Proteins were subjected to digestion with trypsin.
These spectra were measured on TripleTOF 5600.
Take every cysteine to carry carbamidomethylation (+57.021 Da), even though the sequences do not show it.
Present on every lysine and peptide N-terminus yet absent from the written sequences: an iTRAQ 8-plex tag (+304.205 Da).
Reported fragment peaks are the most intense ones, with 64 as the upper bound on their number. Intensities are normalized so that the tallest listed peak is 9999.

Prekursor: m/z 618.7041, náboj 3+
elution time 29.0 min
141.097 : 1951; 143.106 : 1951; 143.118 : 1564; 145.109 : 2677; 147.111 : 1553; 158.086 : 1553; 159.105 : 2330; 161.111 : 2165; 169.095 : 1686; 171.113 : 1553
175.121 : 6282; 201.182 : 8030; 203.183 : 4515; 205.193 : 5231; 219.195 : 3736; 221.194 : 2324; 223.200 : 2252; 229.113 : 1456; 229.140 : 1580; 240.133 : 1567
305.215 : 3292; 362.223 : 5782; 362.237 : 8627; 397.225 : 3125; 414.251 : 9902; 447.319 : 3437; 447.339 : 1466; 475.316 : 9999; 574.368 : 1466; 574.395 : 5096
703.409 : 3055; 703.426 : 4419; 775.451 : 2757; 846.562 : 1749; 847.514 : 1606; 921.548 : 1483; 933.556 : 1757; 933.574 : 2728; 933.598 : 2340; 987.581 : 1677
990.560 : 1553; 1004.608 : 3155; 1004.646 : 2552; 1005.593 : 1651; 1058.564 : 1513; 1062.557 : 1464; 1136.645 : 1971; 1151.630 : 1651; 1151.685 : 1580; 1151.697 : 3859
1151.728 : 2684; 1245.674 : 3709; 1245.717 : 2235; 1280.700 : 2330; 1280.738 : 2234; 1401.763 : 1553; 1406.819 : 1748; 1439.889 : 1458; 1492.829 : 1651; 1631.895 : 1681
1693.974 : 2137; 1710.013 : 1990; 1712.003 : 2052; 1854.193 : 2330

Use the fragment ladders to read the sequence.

The neutral mass of the precursor (m/z 618.7041, 3+) is 1853.090 Da.

Take water plus a proton (19.018) as the start and read the y series from the C-terminus:
y1 175.121: +156.103 = R
y? 414.251: +239.130 = an unassigned stretch
y? 846.562: +432.311 = K(+304.21)
y? 933.574: +87.012 = S
y? 1004.608: +71.034 = A
y? 1151.685: +147.077 = F
y? 1280.738: +129.053 = E
End of the y ladder to MH+: 573.36 = an unassigned stretch

Take a proton (1.007) as the start and read the b series from the N-terminus:
b1 362.237: +361.230 = G with the terminal +304.21
b2 475.316: +113.079 = L/I
b3 574.395: +99.079 = V
b4 703.426: +129.031 = E
b6 921.548: +218.122 = a gap that may be A + F (this step gives no order)

Reading, N- to C-terminus: GLVEFASK<gap 239.130>R (unresolved stretches are given as masses). Mass does not tell L from I, so L stands for either.

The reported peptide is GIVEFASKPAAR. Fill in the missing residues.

The gap of 239.130 is PAA, calculated 239.127.
Whole peptide: calculated 1853.098 Da, measured 1853.090.

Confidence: 99%
Ion assignments:
159.105 → y3^2+
175.121 → y1
305.215 → whole tag
362.237 → b1
397.225 → y4-NH3
414.251 → y4
447.319 → a2
475.316 → b2
574.395 → b3
703.426 → b4
846.562 → y5
921.548 → b6
933.574 → y6
987.581 → y7-NH3
990.560 → b7-H2O
1004.608 → y7
1151.685 → y8
1280.738 → y9